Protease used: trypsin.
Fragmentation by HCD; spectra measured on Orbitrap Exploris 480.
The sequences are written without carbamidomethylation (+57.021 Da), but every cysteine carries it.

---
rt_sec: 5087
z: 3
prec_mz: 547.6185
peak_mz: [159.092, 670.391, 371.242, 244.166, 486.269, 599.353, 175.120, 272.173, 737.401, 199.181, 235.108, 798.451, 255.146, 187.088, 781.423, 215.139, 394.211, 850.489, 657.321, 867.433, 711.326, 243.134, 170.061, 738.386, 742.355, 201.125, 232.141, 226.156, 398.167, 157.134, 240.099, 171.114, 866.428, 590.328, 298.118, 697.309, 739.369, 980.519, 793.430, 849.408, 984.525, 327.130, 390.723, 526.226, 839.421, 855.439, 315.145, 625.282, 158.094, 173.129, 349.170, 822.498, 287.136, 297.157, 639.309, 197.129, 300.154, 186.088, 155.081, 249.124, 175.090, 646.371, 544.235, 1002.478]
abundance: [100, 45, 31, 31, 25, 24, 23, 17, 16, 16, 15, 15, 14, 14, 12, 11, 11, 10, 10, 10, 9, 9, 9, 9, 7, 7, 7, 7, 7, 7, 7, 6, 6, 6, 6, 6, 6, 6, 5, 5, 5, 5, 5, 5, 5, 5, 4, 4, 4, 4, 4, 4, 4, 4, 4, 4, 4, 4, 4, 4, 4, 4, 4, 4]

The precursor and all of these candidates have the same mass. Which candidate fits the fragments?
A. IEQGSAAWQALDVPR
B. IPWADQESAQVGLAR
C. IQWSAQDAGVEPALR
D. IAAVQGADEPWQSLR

Best fit: A

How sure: 0.99
Peak identities: 158.09 is y1-NH3 | 159.09 is W immonium | 175.12 is y1 | 186.09 is int QG | 197.13 is int VP | 215.14 is a2 | 243.13 is b2 | 255.15 is y2-NH3 | 272.17 is y2 | 287.14 is int GSAA | 300.15 is int ALD | 315.15 is int WQ | 371.24 is y3 | 390.72 is y7-H2O(2+) | 486.27 is y4 | 599.35 is y5 | 639.31 is b7-H2O | 657.32 is b7 | 670.39 is y6 | 781.42 is y7-NH3 | 798.45 is y7 | 984.53 is y8